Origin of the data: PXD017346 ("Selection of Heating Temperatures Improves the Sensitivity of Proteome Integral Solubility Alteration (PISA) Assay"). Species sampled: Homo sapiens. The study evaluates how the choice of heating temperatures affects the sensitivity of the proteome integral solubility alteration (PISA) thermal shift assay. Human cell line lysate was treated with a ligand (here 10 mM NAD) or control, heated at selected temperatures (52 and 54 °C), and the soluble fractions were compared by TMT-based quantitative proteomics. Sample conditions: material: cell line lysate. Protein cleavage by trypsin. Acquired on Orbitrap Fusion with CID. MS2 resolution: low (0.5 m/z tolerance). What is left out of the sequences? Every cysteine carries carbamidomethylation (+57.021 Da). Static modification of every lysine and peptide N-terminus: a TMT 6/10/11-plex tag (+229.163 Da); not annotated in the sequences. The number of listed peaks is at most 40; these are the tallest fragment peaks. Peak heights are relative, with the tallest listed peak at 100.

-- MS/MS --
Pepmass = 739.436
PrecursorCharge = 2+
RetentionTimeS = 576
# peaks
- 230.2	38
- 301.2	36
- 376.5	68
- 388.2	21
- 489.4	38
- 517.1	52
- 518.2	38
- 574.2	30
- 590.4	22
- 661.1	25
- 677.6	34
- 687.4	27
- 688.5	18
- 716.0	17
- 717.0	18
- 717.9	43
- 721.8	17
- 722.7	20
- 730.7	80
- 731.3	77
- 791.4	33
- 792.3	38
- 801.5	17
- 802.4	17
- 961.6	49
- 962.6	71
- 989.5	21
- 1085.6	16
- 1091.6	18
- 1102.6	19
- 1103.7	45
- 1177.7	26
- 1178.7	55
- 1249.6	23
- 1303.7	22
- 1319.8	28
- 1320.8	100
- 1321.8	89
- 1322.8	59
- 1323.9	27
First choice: ASEGLNSTLK [0.99]
Calculated mass: 1476.8554 Da | Matched intensity: 45% | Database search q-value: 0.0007 | Residues the ladder does not order: none
Annotation: 301.2 [b1], 376.5 [y1], 388.2 [b2], 489.4 [y2 or a3], 517.1 [b3], 574.2 [b4], 590.4 [y3], 677.6 [y4], 687.4 [b5], 730.7 [prec-H2O(2+)], 731.3 [prec-NH3(2+)], 791.4 [y5], 801.5 [b6], 961.6 [y7], 989.5 [b8], 1085.6 [b9-NH3], 1102.6 [b9], 1177.7 [y9]